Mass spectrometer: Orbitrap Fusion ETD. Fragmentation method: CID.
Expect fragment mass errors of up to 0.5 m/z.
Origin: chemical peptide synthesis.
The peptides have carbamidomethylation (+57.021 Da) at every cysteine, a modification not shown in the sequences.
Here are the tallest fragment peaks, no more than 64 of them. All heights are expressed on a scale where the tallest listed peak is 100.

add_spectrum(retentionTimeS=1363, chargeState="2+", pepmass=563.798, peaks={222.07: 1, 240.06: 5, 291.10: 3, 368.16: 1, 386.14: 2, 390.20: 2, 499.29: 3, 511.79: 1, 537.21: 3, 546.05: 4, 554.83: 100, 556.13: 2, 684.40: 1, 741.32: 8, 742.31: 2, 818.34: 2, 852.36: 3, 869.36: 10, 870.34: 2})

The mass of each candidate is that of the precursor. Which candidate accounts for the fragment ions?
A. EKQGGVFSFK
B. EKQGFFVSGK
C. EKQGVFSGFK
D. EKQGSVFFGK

Candidate B. b and y ions matched to peaks: 5 for A, 8 for B, 5 for C and 5 for D.

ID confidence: 99%
Matched peaks:
- 240.06: b2-H2O
- 291.10: y3
- 368.16: b3-H2O
- 386.14: b3
- 390.20: y4
- 499.29: y9^2+
- 537.21: y5
- 554.83: prec-H2O^2+
- 741.32: y7
- 742.31: y7 13C
- 818.34: b7-H2O
- 852.36: y8-NH3
- 869.36: y8
- 870.34: y8 13C